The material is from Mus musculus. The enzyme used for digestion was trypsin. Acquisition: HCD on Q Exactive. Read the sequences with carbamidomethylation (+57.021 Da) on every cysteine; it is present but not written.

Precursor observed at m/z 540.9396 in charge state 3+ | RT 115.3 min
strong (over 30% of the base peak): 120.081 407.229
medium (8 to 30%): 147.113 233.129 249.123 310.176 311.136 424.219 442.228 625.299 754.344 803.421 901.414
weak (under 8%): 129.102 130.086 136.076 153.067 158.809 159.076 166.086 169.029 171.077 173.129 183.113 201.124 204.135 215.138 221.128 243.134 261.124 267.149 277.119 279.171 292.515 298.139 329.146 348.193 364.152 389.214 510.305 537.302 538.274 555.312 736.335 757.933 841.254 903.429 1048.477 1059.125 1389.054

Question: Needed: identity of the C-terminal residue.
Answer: Lysine, symbol K.

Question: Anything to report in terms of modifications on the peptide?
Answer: No modifications to list.

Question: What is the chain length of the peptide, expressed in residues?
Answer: 14 residues.

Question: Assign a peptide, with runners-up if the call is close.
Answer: ISATSIFFESMPYK 99%

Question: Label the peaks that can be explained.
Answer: 147.113 y1, 310.176 y2, 407.229 y3, 538.274 y4, 625.299 y5, 754.344 y6, 901.414 y7, 1048.477 y8, 201.124 b2, 129.102 y1-H2O, 130.086 y1-NH3, 261.124 y4-NH3^2, 736.335 y6-H2O, 183.113 b2-H2O, 442.228 b5-H2O, 555.312 b6-H2O, 173.129 a2, 159.076 int. SA, 249.123 int. FE-CO, 277.119 int. FE, 348.193 int. SIF, 364.152 int. FES, 120.081 imm F, 136.076 imm Y